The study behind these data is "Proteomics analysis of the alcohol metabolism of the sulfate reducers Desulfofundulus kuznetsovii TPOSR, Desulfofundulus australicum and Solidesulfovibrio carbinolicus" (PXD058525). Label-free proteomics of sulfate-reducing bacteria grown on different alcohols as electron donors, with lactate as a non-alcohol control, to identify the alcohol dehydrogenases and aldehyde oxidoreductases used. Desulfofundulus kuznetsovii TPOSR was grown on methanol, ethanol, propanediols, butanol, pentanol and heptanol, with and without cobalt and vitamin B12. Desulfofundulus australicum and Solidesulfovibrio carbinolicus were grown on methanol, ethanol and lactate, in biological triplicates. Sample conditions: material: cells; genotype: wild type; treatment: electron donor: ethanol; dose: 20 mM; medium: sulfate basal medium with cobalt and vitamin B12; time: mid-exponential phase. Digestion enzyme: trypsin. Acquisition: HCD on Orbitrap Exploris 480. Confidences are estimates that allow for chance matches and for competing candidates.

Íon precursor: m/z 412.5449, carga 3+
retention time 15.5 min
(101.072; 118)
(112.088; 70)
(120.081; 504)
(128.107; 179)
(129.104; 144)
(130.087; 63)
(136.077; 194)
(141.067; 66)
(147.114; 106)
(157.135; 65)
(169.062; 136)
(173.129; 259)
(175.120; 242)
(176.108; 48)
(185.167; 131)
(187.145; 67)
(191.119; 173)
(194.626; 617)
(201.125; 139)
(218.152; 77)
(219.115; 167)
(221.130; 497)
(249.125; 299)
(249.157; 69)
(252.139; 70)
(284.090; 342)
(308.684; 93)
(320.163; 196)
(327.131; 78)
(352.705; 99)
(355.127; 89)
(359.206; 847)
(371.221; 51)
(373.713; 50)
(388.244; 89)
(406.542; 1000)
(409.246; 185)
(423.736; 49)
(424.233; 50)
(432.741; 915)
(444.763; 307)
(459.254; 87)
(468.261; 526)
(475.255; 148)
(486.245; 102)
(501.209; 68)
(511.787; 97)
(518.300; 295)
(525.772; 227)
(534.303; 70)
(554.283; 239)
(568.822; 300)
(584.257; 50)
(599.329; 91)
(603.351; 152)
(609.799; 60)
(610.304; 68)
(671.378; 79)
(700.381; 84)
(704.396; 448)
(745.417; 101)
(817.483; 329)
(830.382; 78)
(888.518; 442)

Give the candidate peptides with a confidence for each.
QGDAFTLDGRR
How sure: 99%

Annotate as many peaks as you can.
| m/z | ion |
|---|---|
| 406.542 | p-H2O+++ |
| 432.741 | y7++ |
| 359.206 | y6++ |
| 194.626 | y3++ |
| 468.261 | y8++ |
| 120.081 | imm F |
| 221.130 | internal FT-CO |
| 284.090 | b3-NH3+ |
| 249.125 | internal FT |
| 175.120 | y1+ |
| 554.283 | y10++ |
| 525.772 | y9++ |
| 320.163 | internal AFT |
| 191.119 | internal AF-CO |
| 219.115 | internal AF |
| 169.062 | b2-NH3+ |
| 101.072 | a1+ |
| 486.245 | y4-NH3+ |
| 308.684 | y5++ |
| 599.329 | y5-NH3+ |
| 388.244 | y3+ |
| 355.127 | b4-NH3+ |
| 459.254 | y8-H2O++ |
| 700.381 | y6-NH3+ |
| 112.088 | imm R-NH3 |
| 252.139 | y4++ |
| 501.209 | b5-H2O+ |
| 371.221 | y3-NH3+ |
| 424.233 | y7-H2O++ isotope |
| 423.736 | y7-H2O++ |
Probably co-isolated: VTFALTKEQAK [z=3] - y1+ 147.114, b2+ 201.125, y2+ 218.152, y4+ 475.255, y5+ 603.351, y6+ 704.396, y7+ 817.483, y8+ 888.518